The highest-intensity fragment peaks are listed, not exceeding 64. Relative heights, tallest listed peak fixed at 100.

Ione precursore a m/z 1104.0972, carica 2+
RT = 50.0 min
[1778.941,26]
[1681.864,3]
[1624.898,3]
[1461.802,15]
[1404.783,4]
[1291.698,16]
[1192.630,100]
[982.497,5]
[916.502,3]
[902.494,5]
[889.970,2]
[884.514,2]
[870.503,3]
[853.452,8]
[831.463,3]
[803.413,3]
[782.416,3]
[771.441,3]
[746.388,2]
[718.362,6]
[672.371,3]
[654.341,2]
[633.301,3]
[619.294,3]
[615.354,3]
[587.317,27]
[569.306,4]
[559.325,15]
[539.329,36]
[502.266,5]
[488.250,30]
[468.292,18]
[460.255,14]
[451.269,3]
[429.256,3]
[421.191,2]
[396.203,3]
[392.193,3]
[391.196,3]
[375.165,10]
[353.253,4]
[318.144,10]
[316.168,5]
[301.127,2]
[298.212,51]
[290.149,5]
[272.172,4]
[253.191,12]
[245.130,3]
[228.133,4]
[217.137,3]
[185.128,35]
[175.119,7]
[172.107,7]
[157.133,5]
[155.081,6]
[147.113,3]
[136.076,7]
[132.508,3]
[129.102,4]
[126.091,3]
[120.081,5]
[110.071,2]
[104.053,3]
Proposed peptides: {"IAIMPGYGLVPIEAQDAPPVR": 0.99}
Modifications: none
Monoisotopic mass: 2206.1820 Da
Precursor error: -1.0 ppm
Explained intensity: 76%
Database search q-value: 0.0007
From protein: Uncharacterized protein (PCOR1329_LOCUS67481, A0ABN9WHS9)
Precursor neutral mass: 2206.180 Da
Residues the ladder does not order: I1-A2, P5-Y7, P11-I12, Q15-D16, P18-V20
Assignments:
m/z 175.119: y1
m/z 468.292: y4
m/z 539.329: y5
m/z 782.416: y7
m/z 853.452: y8
m/z 982.497: y9
m/z 1192.630: y11
m/z 1291.698: y12
m/z 1404.783: y13
m/z 1461.802: y14
m/z 1778.941: y17
m/z 889.970: y17²⁺
m/z 185.128: b2
m/z 298.212: b3
m/z 429.256: b4
m/z 746.388: b7
m/z 803.413: b8
m/z 916.502: b9
m/z 451.269: y4-NH3
m/z 157.133: a2
m/z 155.081: internal PG
m/z 217.137: internal IM-CO
m/z 245.130: internal IM
m/z 316.168: internal AIM
m/z 318.144: internal PGY
m/z 375.165: internal PGYG
m/z 391.196: internal GYGL
m/z 488.250: internal PGYGL
m/z 587.317: internal PGYGLV
m/z 104.053: imm(M)
m/z 136.076: imm(Y)

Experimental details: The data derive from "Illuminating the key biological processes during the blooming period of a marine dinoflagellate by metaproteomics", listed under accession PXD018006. The origin of the sample is Prorocentrum donghaiense. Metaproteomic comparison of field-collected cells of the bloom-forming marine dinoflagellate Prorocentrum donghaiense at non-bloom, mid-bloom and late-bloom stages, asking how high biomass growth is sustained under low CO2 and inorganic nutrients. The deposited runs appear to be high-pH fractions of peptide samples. Sample details: material: cells (field phytoplankton); setting: coastal sea, dinoflagellate bloom area; extract: tryptic peptides, high-pH reversed-phase fraction. Digestion protease: trypsin. Setup: Q Exactive HF, HCD.